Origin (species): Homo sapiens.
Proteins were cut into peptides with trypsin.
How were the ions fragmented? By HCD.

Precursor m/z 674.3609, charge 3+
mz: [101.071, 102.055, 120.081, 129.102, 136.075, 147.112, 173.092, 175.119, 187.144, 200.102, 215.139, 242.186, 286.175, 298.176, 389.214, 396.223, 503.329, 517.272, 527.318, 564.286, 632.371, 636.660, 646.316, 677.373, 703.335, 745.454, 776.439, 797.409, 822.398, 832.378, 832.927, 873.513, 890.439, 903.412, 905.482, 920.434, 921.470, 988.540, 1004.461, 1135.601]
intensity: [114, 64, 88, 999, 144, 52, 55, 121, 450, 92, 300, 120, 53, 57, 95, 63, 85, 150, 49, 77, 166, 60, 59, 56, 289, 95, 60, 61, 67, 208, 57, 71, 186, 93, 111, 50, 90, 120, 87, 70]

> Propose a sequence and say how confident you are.
LKN[Deamidated]AYEEALDQLETVKR - 85%

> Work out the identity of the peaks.
imm. Q 101.071, imm. E 102.055, imm. Y 136.075, y1 175.119, b2 242.186, y4 503.329, y5 632.371, y16^3 636.660, b6-NH3 703.335, y6 745.454, y13^2 797.409, b7-NH3 832.378, y14^2 832.927, y7 873.513, y15^2 890.439, b8-NH3 903.412, b8 920.434, y8 988.540
Likely interfering peptide: TLAQLFSGAQTAEGEGAGGGAK [z=3] - y1 147.112, b2 215.139, b3 286.175, y5 389.214, y7 517.272, b5 527.318, y8 646.316, y12 1004.461